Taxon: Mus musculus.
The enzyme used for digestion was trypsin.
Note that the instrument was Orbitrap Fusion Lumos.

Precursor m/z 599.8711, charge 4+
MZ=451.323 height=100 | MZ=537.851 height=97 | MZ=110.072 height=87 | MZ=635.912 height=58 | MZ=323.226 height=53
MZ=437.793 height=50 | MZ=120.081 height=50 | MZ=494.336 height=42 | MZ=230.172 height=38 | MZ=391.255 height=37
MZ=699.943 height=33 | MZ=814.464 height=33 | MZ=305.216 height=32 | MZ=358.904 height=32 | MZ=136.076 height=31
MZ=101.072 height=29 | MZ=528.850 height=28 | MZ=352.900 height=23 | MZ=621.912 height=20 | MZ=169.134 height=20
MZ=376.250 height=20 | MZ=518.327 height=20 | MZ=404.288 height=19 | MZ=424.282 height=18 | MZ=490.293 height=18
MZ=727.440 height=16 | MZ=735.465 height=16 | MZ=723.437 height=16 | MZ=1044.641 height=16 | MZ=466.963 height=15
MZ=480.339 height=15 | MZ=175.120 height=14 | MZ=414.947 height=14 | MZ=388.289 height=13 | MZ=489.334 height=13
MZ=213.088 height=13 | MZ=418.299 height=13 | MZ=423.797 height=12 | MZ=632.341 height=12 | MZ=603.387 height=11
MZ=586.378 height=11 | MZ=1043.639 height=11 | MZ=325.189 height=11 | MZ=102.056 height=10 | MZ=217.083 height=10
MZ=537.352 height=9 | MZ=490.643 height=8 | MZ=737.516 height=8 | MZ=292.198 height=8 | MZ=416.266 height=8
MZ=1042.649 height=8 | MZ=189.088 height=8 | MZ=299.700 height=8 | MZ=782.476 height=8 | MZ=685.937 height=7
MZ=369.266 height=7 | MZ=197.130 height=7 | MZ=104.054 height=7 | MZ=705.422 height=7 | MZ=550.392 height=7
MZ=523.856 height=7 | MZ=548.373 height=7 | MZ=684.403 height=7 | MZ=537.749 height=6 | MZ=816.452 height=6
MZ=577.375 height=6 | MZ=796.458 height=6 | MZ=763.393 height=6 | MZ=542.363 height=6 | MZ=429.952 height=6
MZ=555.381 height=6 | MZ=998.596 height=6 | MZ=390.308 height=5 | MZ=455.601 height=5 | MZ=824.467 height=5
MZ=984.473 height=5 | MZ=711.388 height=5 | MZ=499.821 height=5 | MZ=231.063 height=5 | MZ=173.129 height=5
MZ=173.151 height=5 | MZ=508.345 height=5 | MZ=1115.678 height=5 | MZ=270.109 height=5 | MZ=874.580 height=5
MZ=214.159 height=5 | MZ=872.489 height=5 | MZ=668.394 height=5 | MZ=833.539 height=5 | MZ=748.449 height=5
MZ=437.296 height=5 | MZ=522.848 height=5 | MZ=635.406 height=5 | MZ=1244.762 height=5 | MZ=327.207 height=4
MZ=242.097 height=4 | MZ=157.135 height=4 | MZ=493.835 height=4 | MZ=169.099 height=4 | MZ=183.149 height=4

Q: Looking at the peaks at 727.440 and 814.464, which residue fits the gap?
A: For a gap of 87.024, the match is serine (S), with residue mass 87.032.

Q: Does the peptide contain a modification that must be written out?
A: Yes, specifically a TMTpro tag on the N-terminus, a TMTpro tag on K1 and a TMTpro tag on K13.

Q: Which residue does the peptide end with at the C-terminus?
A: Residue: lysine (K).

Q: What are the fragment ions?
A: y1 +K(+304.21) = 451.323; y2^2+ +F = 299.700; y3 +E = 727.440; y4 +S = 814.464; y6 +AL = 998.596; b1 +(+304.21)-K(+304.21) = 737.516; b1^2+ = 369.266; b2 +H = 874.580; b2^2+ = 437.793; b2^3+ = 292.198; b3^2+ +I = 494.336; b4^2+ +S = 537.851; b4^3+ = 358.904; b5^2+ +P = 586.378; b5^3+ = 391.255; b6^2+ +V = 635.912; b6^3+ = 424.282; b7^2+ +Q = 699.943; b7^3+ = 466.963; b8^2+ +A = 735.465; b8^3+ = 490.643; y4-H2O = 796.458; b4-H2O^2+ = 528.850; b5-H2O^2+ = 577.375; internal PV-CO = 169.134; internal SE-CO = 189.088; internal PV = 197.130; internal SE = 217.083; internal PVQ = 325.189; immonium Q = 101.072; immonium E = 102.056; immonium H = 110.072; immonium F = 120.081; tag ion = 305.216

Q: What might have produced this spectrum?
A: (+304.21)-K(+304.21)HISPVQALSEFK(+304.21) (prob. 0.99)

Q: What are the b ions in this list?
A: b1, b2, b3, b4, b5, b6, b7 and b8.

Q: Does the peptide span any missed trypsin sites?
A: 1, located after K1.

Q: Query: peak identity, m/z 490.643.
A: The ion b8^3+ gives the peak at m/z 490.643; it corresponds to the first 8 residues (KHISPVQA), charge 3+.

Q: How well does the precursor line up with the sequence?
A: That is an error of +6.0 ppm, since the calculated m/z is 599.8675.